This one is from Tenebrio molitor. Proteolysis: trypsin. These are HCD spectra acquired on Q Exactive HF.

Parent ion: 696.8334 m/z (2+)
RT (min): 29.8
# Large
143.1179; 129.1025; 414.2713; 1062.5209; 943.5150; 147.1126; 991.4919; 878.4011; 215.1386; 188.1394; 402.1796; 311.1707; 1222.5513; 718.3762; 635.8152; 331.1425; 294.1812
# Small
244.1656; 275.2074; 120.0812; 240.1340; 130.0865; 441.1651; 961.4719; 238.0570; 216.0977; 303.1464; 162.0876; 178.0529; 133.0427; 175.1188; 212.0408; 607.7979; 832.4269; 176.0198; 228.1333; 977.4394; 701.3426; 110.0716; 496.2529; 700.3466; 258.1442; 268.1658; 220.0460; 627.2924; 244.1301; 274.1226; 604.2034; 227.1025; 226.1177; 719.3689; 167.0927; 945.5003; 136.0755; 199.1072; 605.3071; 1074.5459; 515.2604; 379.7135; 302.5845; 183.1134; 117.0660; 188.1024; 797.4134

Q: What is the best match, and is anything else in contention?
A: (+57.02)-LC(+57.02)ALC(+57.02)GGDVDKK - 0.85; alternatively anything else - 0.15

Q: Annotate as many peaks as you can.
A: y_1 (147.1126); y_2 (275.2074); y_7 (718.3762); y_8 (878.4011); y_9 (991.4919); y_10 (1062.5209); y_11 (1222.5513); b_2 (331.1425); b_3 (402.1796); b_4 (515.2604); y_1-H2O (129.1025); y_1-NH3 (130.0865); y_7-NH3 (701.3426); a_1 (143.1179); a_2 (303.1464); imm. C(cam) (133.0427)

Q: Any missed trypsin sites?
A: Missed after K11; count 1.

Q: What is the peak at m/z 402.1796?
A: Peak m/z 402.1796 -> b_3: the first 3 residues (LCA), charge 1+.

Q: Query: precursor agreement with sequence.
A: m/z (calc) = 696.8341; error = -1.1 ppm.